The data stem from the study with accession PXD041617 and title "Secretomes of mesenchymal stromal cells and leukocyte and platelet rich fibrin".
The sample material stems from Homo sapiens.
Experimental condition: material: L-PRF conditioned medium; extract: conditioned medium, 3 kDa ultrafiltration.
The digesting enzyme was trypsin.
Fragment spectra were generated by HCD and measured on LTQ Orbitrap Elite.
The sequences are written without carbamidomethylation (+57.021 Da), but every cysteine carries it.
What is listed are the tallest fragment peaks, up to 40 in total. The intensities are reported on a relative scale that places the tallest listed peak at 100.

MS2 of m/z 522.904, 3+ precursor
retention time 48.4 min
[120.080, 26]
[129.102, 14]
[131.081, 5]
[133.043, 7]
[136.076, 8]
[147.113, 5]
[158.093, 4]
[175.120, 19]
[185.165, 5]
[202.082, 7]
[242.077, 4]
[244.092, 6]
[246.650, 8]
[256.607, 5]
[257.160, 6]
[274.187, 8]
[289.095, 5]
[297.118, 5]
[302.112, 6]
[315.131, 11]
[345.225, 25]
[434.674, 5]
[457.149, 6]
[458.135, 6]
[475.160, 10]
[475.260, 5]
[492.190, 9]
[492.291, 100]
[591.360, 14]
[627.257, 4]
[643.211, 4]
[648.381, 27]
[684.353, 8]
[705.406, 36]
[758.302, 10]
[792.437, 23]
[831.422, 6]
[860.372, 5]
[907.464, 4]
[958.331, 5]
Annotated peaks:
120.080	immonium F
133.043	immonium C(cam)
158.093	y1-NH3
175.120	y1
202.082	internal-SGG
244.092	b2
246.650	y4 2+
257.160	y2-NH3
274.187	y2
289.095	internal-CQ
297.118	b3-H2O
315.131	b3
345.225	y3
457.149	b4-H2O
458.135	b4-NH3
475.160	b4
475.260	y4-NH3
492.291	y4
591.360	y5
643.211	b6-NH3
648.381	y6
705.406	y7
792.437	y8
907.464	y9
958.331	b10-H2O
Putative IDs:
1) QDACQGDSGGVFAVR [confident]
Elemental formula: C63H99N21O24S
Calculated monoisotopic mass: 1565.6893 Da
Bond coverage: 12 of 14
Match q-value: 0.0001
Order not fixed by the main ion series: Q1-D2, Q5-G6